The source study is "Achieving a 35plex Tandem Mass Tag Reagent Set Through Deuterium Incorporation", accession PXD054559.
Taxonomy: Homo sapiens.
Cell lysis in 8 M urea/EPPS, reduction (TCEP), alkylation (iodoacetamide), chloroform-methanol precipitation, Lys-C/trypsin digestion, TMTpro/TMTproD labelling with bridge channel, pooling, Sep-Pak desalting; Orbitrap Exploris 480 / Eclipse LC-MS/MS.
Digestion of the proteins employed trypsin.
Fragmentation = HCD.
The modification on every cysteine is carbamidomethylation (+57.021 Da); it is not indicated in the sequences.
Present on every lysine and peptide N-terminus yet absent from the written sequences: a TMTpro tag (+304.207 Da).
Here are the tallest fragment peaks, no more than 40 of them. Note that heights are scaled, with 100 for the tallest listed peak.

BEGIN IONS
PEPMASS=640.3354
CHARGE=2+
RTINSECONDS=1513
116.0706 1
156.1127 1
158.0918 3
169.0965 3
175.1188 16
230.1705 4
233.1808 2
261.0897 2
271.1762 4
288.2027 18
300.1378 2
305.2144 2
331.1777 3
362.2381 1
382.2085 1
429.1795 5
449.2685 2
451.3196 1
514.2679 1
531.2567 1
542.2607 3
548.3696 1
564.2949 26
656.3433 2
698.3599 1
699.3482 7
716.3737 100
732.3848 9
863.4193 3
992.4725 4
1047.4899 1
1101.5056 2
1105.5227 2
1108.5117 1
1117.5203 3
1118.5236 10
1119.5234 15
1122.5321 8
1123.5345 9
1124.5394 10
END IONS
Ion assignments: y1 = 175.1188; y2 = 288.2027; y6 = 716.3737; b1 = 362.2381; b2 = 449.2685; b3 = 564.2949; b5 = 732.3848; b6 = 863.4193; b7 = 992.4725; y1-NH3 = 158.0918; y2-NH3 = 271.1762; y4-NH3 = 531.2567; y6-H2O = 698.3599; y6-NH3 = 699.3482; int PA = 169.0965; int ME = 261.0897; int PAM = 300.1378; int PAME = 429.1795; int PAMEL = 542.2607; tag ion = 305.2144
Sequence: GSDPAMELR
Assignment confidence: 0.99
Also possible: none
Modifications: only the fixed ones
Calculated mass: 1278.6563 Da
Mass error: -0.0 ppm
Intensity explained: 73%
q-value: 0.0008
Taxon: Homo sapiens